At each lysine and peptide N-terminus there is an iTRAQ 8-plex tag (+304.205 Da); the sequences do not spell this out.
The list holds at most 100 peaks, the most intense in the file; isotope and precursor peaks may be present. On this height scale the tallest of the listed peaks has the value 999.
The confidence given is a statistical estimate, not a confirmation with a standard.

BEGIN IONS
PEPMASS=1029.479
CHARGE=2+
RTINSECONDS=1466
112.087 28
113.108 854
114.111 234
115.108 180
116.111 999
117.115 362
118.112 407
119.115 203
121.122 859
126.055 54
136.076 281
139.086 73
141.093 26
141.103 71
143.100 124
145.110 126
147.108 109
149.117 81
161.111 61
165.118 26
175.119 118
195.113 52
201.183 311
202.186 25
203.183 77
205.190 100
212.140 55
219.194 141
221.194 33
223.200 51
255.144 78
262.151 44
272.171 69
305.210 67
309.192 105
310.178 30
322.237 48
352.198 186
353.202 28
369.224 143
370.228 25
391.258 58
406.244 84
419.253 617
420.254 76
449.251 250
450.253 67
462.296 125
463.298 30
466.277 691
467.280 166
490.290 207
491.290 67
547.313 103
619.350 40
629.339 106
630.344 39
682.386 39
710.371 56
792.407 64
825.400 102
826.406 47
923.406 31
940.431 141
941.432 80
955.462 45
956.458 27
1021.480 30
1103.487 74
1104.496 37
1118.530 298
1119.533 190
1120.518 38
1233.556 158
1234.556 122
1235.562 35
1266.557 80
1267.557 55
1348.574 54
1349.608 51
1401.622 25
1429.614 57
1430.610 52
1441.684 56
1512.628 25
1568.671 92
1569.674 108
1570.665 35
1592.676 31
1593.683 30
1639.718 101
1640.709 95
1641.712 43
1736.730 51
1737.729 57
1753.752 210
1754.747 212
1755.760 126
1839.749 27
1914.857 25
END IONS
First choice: NAGYDDYYYYPPPR
Probability: 0.99
PTMs: only the fixed ones | Molecular formula: C90[13C]7H128N21[15N]O28 | Monoisotopic mass: 2056.9474 Da | Matched intensity: 78% | Bonds covered: 13 of 13 | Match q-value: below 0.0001 | Neutral mass: 2056.943 Da | Order taken from the database: none
Fragment ions: R-NH3 immonium = 112.087, tag reporter = 113.108, tag reporter = 114.111, tag reporter = 115.108, tag reporter = 116.111, tag reporter = 117.115, tag reporter = 118.112, tag reporter = 119.115, tag reporter = 121.122, Y immonium = 136.076, y1 = 175.119, int(PP) = 195.113, y2-NH3 = 255.144, y2 = 272.171, intact tag = 305.210, y3-NH3 = 352.198, y3-NH3 isotope = 353.202, y3 = 369.224, y3 isotope = 370.228, a1 = 391.258, b1 = 419.253, b1 isotope = 420.254, y4-NH3 = 449.251, y4-NH3 isotope = 450.253, a2 = 462.296, a2 isotope = 463.298, y4 = 466.277, y4 isotope = 467.280, b2 = 490.290, b2 isotope = 491.290, b3 = 547.313, y5 = 629.339, y5 isotope = 630.344, b4 = 710.371, y6 = 792.407, b5 = 825.400, b5 isotope = 826.406, b6-NH3 = 923.406, b6 = 940.431, b6 isotope = 941.432, y7 = 955.462, y7 isotope = 956.458, b7 = 1103.487, b7 isotope = 1104.496, y8 = 1118.530, y8 isotope = 1119.533, y9 = 1233.556, y9 isotope = 1234.556, y9 2nd isotope = 1235.562, b8 = 1266.557, b8 isotope = 1267.557, y10 = 1348.574, a9 = 1401.622, b9 = 1429.614, b9 isotope = 1430.610, y12 = 1568.671, y12 isotope = 1569.674, y12 2nd isotope = 1570.665, b10 = 1592.676, b10 isotope = 1593.683, y13 = 1639.718, y13 isotope = 1640.709, y13 2nd isotope = 1641.712

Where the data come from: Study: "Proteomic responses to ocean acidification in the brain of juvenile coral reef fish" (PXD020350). The sample derives from Acanthochromis polyacanthus. Conditions of this sample: material: whole brain; time: juvenile, 5 weeks old; extract: protein, tryptic peptides, SCX fractionated; mixed channels: control and elevated CO2 (short-term, long-term, inter-generational) for sensitive and tolerant parental phenotypes. Proteins were subjected to digestion with trypsin. The instrument was Q Exactive HF.